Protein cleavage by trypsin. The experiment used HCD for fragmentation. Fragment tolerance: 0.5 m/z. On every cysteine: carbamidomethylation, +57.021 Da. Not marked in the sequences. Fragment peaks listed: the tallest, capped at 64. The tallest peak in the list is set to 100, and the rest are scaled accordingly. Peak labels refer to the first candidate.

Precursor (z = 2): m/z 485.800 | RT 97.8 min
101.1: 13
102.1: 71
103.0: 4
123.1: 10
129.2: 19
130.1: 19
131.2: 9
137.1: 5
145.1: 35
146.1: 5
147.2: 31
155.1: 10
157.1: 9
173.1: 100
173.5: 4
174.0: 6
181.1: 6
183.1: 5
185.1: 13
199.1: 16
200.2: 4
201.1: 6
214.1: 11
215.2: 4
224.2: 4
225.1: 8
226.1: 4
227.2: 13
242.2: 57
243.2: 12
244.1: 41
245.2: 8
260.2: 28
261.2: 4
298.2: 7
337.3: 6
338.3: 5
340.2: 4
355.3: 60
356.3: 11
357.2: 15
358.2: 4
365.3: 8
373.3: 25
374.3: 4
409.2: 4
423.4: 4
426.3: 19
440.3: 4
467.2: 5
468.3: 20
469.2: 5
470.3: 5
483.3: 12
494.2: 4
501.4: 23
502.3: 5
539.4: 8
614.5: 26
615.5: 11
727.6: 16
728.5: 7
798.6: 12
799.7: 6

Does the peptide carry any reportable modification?
Yes. Modification(s): carbamylation on the N-terminus.

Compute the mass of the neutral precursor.
969.585 Da, obtained as 2 × (m/z − 1.00728).

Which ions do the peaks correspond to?
147.2: y1+ +K; 260.2: y2+ +L; 373.3: y3+ +L; 501.4: y4+ +Q; 614.5: y5+ +L; 727.6: y6+ +L; 798.6: y7+ +A; 173.1: b1+ +[Carbamyl]-E; 244.1: b2+ +A; 357.2: b3+ +L; 470.3: b4+ +L; 129.2: y1-H2O+; 130.1: y1-NH3+; 242.2: y2-H2O+; 355.3: y3-H2O+; 483.3: y4-H2O+; 145.1: a1+; 358.2: b3+ 13C; 374.3: y3+ 13C; 502.3: y4+ 13C; 615.5: y5+ 13C; 728.5: y6+ 13C; 799.7: y7+ 13C

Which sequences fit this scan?
[Carbamyl]-EALLQLLK [0.90]

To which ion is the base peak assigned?
The peak at m/z 173.1 is assigned to b1+, which represents the first residue (E), charge 1+.